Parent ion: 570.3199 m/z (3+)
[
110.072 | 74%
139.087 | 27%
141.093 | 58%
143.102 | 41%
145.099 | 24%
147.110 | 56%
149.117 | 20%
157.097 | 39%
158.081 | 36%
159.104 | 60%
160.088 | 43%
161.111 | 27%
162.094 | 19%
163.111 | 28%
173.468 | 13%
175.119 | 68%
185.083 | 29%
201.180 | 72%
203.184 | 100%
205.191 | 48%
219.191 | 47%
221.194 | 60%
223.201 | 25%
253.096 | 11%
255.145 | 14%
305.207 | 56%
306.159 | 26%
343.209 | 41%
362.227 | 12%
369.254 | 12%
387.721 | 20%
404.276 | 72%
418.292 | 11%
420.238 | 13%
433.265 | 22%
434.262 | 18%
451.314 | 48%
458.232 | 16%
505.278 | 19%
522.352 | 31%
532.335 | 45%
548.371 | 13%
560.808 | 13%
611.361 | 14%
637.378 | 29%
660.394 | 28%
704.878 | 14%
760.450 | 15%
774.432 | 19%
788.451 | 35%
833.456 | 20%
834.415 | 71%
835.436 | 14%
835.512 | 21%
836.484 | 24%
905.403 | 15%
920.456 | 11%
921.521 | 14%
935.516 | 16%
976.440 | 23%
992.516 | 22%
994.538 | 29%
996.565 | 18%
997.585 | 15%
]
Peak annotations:
451.314	y(1) +K[iTRAQ8plex]
522.352	y(2) +A
637.378	y(3) +D
774.432	y(4) +H
387.721	y(4)²⁺
404.276	b(1) +[iTRAQ8plex]-V
532.335	b(2) +Q
660.394	b(3) +Q
788.451	b(4) +Q
935.516	b(5) +F
110.072	Imm-H
Leading candidate: [iTRAQ8plex]-VQQQFHDAK[iTRAQ8plex]
Probability correct: 99%
Chemical formula: C62[13C]14H121N21[15N]2O21
Precursor error: -8.1 ppm
Backbone bonds with an ion: 8 of 8
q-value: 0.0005
Stretches of unproven order: none

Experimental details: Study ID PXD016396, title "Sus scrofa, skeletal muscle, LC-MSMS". The material is from Sus scrofa domesticus. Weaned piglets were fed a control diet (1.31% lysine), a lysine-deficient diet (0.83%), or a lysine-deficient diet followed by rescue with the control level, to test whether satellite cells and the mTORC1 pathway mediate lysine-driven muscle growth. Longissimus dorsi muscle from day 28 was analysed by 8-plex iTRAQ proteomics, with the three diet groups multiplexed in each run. Cleavage enzyme: trypsin. Note that the data were acquired on Orbitrap Fusion with HCD fragmentation.